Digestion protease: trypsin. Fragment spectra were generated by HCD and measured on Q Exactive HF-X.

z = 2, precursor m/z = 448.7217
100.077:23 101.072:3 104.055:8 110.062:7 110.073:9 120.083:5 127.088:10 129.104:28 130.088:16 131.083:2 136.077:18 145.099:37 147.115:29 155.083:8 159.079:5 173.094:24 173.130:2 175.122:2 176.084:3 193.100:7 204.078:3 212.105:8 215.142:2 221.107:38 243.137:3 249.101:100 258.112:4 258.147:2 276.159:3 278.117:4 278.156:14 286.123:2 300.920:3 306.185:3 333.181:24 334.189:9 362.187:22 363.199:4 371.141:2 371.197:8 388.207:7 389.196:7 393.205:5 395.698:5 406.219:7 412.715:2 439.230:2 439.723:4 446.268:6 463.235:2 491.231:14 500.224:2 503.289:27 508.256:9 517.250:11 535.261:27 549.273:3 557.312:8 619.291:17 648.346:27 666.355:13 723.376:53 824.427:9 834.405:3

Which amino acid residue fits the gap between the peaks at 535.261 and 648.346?
The distance between the peaks is 113.085, which fits the residue mass of leucine or isoleucine (L/I), 113.084.

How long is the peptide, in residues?
Residue count: 7.

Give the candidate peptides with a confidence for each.
(pyro)-QHIEQMK
Match confidence: 0.90

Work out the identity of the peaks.
imm Q 101.072; imm M 104.055; imm H 110.073; y1-H2O 129.104; y1-NH3 130.088; y1 147.115; internal IE-CO 215.142; a2 221.107; internal IE 243.137; b2 249.101; internal EQ 258.112; y2 278.156; a3 334.189; b3 362.187; internal IEQ 371.197; y3-H2O 388.207; y6++ 393.205; y3 406.219; p-H2O++ 439.723; a4 463.235; b4 491.231; internal HIEQ 508.256; y4-H2O 517.250; y4 535.261; b5 619.291; y5 648.346
Probably mixed in: ATGYGIGEK/2 at m/z 448.23, with b2 173.094; y2 276.159; y3 333.181; y4 446.268; y5 503.289; y6 666.355; y7 723.376; y8 824.427